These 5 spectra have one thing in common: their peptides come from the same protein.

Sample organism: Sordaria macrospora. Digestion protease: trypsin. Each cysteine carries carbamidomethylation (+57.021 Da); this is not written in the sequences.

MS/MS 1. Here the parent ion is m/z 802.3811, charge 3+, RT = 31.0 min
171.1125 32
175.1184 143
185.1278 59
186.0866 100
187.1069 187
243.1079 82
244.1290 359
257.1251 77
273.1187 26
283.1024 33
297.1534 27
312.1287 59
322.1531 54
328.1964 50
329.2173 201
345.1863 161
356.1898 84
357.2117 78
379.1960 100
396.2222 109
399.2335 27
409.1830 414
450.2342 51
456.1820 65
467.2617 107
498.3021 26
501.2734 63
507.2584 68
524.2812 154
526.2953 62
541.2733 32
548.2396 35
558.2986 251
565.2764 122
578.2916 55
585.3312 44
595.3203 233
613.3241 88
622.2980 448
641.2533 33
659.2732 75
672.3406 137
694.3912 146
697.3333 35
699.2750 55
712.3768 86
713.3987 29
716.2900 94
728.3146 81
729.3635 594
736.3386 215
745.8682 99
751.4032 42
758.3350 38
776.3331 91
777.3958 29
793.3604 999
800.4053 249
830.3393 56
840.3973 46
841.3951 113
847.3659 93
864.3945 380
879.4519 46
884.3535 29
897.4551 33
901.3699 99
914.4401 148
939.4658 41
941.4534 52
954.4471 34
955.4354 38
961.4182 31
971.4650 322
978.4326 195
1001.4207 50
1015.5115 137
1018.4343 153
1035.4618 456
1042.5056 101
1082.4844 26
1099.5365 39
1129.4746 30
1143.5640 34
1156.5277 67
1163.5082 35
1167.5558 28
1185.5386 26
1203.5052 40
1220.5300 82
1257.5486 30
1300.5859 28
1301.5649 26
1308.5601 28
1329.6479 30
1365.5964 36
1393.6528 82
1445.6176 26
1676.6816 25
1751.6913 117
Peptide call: SVGIGAGAVGGAGSGSGQGNAGNGGVSM[Oxidation]R (99%)
Assigned peaks: 793.3604 [y8], 729.3635 [y8-CH4SO], 1035.4618 [y11], 622.2980 [y6], 409.1830 [y3], 864.3945 [y9], 244.1290 [b3], 971.4650 [y11-CH4SO], 558.2986 [y6-CH4SO], 595.3203 [b8-H2O], 736.3386 [y7], 329.2173 [a4], 978.4326 [y10], 187.1069 [b2], 345.1863 [y3-CH4SO], 524.2812 [b7-H2O], 1018.4343 [y11-NH3], 914.4401 [y10-CH4SO], 694.3912 [b9-H2O], 175.1184 [y1], 672.3406 [y7-CH4SO], 565.2764 [y5], 396.2222 [b5-H2O], 467.2617 [b6-H2O], 186.0866 [internal GQ], 847.3659 [y20²⁺], 776.3331 [y8-NH3], 613.3241 [b8], 243.1079 [internal GQG], 1220.5300 [y13], 357.2117 [b4], 257.1251 [internal GAGA], 501.2734 [y5-CH4SO], 322.1531 [y2], 879.4519 [b12-H2O], 585.3312 [a8], 751.4032 [b10-H2O], 1203.5052 [y13-NH3], 1163.5082 [y12], 548.2396 [y5-NH3], 171.1125 [internal GI], 961.4182 [y10-NH3], 1167.5558 [b16-H2O], 1300.5859 [y15-CH4SO], 273.1187 [internal SGQ], 1676.6816 [y20-NH3]

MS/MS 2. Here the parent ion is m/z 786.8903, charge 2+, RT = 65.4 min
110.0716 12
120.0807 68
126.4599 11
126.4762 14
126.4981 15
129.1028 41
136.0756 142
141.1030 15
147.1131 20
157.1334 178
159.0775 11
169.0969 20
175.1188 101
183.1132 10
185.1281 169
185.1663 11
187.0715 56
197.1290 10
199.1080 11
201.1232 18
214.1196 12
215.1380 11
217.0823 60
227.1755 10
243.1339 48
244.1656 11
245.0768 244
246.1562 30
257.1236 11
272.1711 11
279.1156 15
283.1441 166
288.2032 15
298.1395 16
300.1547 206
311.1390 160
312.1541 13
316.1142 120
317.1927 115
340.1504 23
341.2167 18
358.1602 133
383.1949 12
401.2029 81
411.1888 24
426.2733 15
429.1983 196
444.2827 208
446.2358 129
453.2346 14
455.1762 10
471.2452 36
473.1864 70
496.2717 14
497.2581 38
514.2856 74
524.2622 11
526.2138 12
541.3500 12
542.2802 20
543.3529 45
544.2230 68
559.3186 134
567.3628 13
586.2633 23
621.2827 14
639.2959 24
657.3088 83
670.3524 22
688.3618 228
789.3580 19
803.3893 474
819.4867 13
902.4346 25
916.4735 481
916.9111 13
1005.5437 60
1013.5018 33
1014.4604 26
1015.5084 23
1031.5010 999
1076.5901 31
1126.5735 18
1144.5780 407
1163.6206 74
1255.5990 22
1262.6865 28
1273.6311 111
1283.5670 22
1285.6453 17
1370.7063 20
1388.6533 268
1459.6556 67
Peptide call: LADELDLDEIEAAR (99%)
Assigned peaks: 1031.5010 [y9], 916.4735 [y8], 803.3893 [y7], 1144.5780 [y10], 1388.6533 [y12], 245.0768 [internal DE], 688.3618 [y6], 300.1547 [b3], 429.1983 [b4], 157.1334 [a2], 185.1281 [b2], 559.3186 [y5], 358.1602 [internal DEL], 446.2358 [y4], 316.1142 [internal ADE], 317.1927 [y3], 1273.6311 [y11], 175.1188 [y1], 657.3088 [b6], 401.2029 [a4], 514.2856 [a5], 473.1864 [internal DELD], 217.0823 [internal DE-CO], 187.0715 [internal AD], 243.1339 [internal EL], 471.2452 [internal ELDL], 246.1562 [y2], 1014.4604 [b9], 639.2959 [b6-H2O], 411.1888 [b4-H2O], 340.1504 [internal DEL-H2O], 670.3524 [y6-H2O], 542.2802 [b5], 1126.5735 [y10-H2O], 159.0775 [internal AD-CO], 215.1380 [internal EL-CO]

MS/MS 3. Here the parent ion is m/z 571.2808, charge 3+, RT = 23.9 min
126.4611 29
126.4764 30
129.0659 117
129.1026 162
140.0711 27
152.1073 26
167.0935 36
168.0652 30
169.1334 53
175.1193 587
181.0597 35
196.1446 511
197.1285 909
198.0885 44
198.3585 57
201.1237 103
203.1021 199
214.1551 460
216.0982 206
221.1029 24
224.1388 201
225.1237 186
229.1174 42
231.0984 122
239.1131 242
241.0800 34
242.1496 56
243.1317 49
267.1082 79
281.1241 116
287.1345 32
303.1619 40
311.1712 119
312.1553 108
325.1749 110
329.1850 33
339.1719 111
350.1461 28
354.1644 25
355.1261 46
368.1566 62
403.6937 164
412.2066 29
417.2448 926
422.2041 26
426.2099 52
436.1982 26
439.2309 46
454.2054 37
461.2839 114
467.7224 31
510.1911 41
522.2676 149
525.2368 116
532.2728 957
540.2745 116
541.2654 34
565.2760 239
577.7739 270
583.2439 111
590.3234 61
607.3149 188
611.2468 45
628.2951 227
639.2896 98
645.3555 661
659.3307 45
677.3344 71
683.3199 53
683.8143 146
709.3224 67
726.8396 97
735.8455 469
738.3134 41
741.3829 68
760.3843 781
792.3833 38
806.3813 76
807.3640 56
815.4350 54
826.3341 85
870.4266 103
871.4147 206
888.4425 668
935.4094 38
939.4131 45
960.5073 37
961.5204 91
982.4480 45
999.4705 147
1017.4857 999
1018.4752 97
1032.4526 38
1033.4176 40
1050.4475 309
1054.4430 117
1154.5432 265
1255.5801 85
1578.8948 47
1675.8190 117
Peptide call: QLSQTHEQDLDLER (99%)
Assigned peaks: 1017.4857 [y8], 532.2728 [y4], 417.2448 [y3], 760.3843 [y6], 888.4425 [y7], 645.3555 [y5], 175.1193 [y1], 735.8455 [y12²⁺], 214.1551 [a2], 1050.4475 [b9-NH3], 577.7739 [y9²⁺], 1154.5432 [y9], 239.1131 [internal TH], 565.2760 [parent-H2O³⁺], 628.2951 [y10²⁺], 216.0982 [internal SQ], 871.4147 [y7-NH3], 224.1388 [b2-H2O], 225.1237 [b2-NH3], 403.6937 [b7-H2O²⁺], 999.4705 [y8-H2O], 683.8143 [y11-NH3²⁺], 311.1712 [b3-H2O], 540.2745 [b5-H2O], 525.2368 [b9-H2O²⁺], 339.1719 [b6-H2O²⁺], 312.1553 [b3-NH3], 201.1237 [internal LS], 870.4266 [y7-H2O], 639.2896 [b11-H2O²⁺], 726.8396 [y12-H2O²⁺], 1255.5801 [y10], 267.1082 [internal HE], 806.3813 [b7-H2O], 677.3344 [b6-H2O], 368.1566 [internal THE], 242.1496 [b2], 807.3640 [b7-NH3], 683.3199 [y11-H2O²⁺], 243.1317 [internal LE], 439.2309 [b4-H2O], 198.0885 [internal SQ-H2O], 229.1174 [internal DL], 510.1911 [internal HEQD], 792.3833 [y13²⁺], 454.2054 [internal SQTH], 541.2654 [b5-NH3], 329.1850 [b3], 287.1345 [y2-NH3], 467.7224 [b8-H2O²⁺], 350.1461 [internal THE-H2O], 221.1029 [internal TH-H2O]

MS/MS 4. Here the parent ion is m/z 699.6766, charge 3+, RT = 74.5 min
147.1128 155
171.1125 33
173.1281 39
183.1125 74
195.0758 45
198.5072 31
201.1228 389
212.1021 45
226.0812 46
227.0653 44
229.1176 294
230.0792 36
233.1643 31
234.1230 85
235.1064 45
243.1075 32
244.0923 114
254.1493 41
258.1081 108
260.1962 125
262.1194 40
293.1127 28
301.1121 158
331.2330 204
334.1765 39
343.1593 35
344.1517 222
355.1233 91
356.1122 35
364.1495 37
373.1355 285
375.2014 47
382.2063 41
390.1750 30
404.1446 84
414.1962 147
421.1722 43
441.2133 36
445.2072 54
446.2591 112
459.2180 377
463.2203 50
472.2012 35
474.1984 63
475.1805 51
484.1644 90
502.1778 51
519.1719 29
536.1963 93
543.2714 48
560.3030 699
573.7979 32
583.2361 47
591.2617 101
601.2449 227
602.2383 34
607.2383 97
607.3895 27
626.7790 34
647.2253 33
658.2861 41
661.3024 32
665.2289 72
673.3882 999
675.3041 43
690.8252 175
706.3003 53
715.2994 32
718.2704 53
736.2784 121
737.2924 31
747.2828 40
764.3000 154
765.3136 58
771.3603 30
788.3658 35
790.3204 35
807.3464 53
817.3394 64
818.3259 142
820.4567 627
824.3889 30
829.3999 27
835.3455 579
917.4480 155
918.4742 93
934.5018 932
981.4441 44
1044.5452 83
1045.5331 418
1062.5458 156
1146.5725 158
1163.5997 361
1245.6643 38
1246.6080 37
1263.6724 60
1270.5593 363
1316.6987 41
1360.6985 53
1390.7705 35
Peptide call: VEDQEYAVTQNFINDALK (99%)
Assigned peaks: 673.3882 [y6], 934.5018 [y8], 560.3030 [y5], 820.4567 [y7], 835.3455 [b7], 1045.5331 [y9-NH3], 201.1228 [a2], 1163.5997 [y10], 229.1176 [b2], 373.1355 [internal EDQ], 601.2449 [b5], 331.2330 [y3], 1146.5725 [y10-NH3], 301.1121 [internal NDA], 1062.5458 [y9], 147.1128 [y1], 764.3000 [b6], 414.1962 [internal INDA], 818.3259 [b7-NH3], 260.1962 [y2], 244.0923 [internal DQ], 446.2591 [y4], 258.1081 [internal QE], 536.1963 [internal DQEY], 355.1233 [internal EDQ-H2O], 234.1230 [internal NF-CO], 1044.5452 [y9-H2O], 817.3394 [b7-H2O], 807.3464 [a7], 502.1778 [internal EDQE], 463.2203 [internal EYAV], 543.2714 [y5-NH3], 375.2014 [internal NFI], 583.2361 [b5-H2O], 235.1064 [internal YA], 421.1722 [internal QEY], 1316.6987 [y12-NH3], 747.2828 [b6-NH3], 262.1194 [internal NF], 334.1765 [internal YAV], 364.1495 [internal EYA], 343.1593 [internal IND], 472.2012 [b4], 171.1125 [internal AV], 573.7979 [y10-NH3²⁺], 243.1075 [internal QN], 390.1750 [internal QNF], 293.1127 [internal EY]

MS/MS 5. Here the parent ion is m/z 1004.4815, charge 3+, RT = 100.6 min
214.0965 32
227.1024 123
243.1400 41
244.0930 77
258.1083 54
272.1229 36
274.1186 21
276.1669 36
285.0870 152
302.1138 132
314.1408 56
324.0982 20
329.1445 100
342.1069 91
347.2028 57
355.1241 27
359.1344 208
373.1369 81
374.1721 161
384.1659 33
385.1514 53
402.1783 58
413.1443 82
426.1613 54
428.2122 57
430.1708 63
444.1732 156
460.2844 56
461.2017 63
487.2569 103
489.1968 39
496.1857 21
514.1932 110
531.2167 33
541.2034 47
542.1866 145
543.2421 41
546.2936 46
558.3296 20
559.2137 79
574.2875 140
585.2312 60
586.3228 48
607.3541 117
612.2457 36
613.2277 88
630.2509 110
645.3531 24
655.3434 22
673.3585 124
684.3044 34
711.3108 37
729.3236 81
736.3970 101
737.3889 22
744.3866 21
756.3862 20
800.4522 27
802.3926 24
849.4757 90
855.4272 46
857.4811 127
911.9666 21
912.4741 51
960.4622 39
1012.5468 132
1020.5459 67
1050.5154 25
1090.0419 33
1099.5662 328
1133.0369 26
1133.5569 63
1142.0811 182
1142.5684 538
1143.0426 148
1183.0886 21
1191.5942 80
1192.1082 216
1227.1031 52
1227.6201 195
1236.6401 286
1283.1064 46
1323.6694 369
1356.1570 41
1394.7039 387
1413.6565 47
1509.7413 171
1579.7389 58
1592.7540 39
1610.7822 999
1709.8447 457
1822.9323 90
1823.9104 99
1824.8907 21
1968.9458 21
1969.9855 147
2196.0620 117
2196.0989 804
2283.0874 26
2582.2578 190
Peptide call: WDGAEAVSPEFLVTDASHSYIEFLATR (99%)
Assigned peaks: 1610.7822 [y14], 2196.0989 [y19], 1709.8447 [y15], 1394.7039 [y12], 1323.6694 [y11], 1099.5662 [y9], 1236.6401 [y10], 359.1344 [b3], 2582.2578 [y23], 1142.0811 [y20²⁺], 1509.7413 [y13], 374.1721 [internal PEF], 1969.9855 [y17], 302.1138 [b2], 1012.5468 [y8], 227.1024 [internal PE], 607.3541 [y5], 630.2509 [b6], 487.2569 [internal PEFL], 736.3970 [y6], 329.1445 [internal GAEA], 1822.9323 [y16], 849.4757 [y7], 373.1369 [internal DGAE], 729.3236 [b7], 1191.5942 [y21²⁺], 559.2137 [b5], 244.0930 [internal DGA], 461.2017 [internal SPEF], 1133.5569 [y20-NH3²⁺], 430.1708 [b4], 402.1783 [a4], 347.2028 [y3], 460.2844 [y4], 258.1083 [internal GAE], 1227.1031 [y22²⁺], 586.3228 [internal PEFLV], 541.2034 [b5-H2O], 1283.1064 [y23-NH3²⁺], 855.4272 [y15²⁺], 1592.7540 [y14-H2O], 711.3108 [b7-H2O], 276.1669 [y2], 272.1229 [internal AEA], 612.2457 [b6-H2O], 531.2167 [a5], 1090.0419 [y19-NH3²⁺], 1183.0886 [y21-NH3²⁺], 274.1186 [a2], 911.9666 [y16²⁺]

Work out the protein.
Nucleoporin (SMACR_06686, A0A8S8ZEC8).